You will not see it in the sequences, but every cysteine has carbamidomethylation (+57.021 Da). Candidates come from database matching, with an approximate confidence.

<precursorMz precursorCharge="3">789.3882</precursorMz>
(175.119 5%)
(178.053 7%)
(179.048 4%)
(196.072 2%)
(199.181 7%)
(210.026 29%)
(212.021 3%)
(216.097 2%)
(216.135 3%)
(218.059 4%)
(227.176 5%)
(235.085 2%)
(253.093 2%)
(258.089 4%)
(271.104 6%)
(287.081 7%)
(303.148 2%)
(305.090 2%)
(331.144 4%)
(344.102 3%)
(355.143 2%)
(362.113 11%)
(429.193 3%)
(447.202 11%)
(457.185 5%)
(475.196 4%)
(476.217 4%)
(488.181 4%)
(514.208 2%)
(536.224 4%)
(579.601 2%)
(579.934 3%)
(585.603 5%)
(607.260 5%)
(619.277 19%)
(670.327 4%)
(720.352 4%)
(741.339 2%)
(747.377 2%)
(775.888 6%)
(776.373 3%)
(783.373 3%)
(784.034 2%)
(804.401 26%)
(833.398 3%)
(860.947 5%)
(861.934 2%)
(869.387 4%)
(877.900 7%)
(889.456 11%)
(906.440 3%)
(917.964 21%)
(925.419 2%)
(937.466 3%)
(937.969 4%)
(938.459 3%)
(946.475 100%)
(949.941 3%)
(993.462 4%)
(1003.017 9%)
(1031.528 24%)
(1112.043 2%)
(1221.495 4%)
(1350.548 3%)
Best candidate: GSCGIGGGIGGGSSRISSVLAGGSCR [90%]
Modified residues: only the fixed ones
Chemical formula: C92H160N34O35S2
Monoisotopic mass: 2365.1227 Da
Error: +8.5 ppm
Explained intensity: 64%
Backbone bonds with an ion: 14 of 25
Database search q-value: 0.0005
Order taken from the database: G1-C3, G12-S17, S18-V19, G22-C25
Marked peaks: 175.119 (y1+); 218.059 (internal CG); 287.081 (b3-H2O+); 305.090 (b3+); 331.144 (internal CGI); 344.102 (b4-H2O+); 362.113 (b4+); 447.202 (a5+); 457.185 (b5-H2O+); 475.196 (b5+); 514.208 (b6-H2O+); 536.224 (y5+); 607.260 (y6+); 720.352 (y7+); 741.339 (b9-H2O+); 747.377 (y15++); 775.888 (y16++); 783.373 (prec-H2O+++); 804.401 (y17++); 860.947 (y18++); 889.456 (y19++); 906.440 (y9+); 917.964 (y20++); 937.466 (y21-H2O++); 937.969 (y21-NH3++); 946.475 (y21++); 1003.017 (y22++); 1031.528 (y23++)

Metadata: In terms of species, the sample is from Homo sapiens. Sample conditions: material: reconstructed human epidermis. Proteolysis was carried out with trypsin. Instrument of acquisition: Q Exactive HF.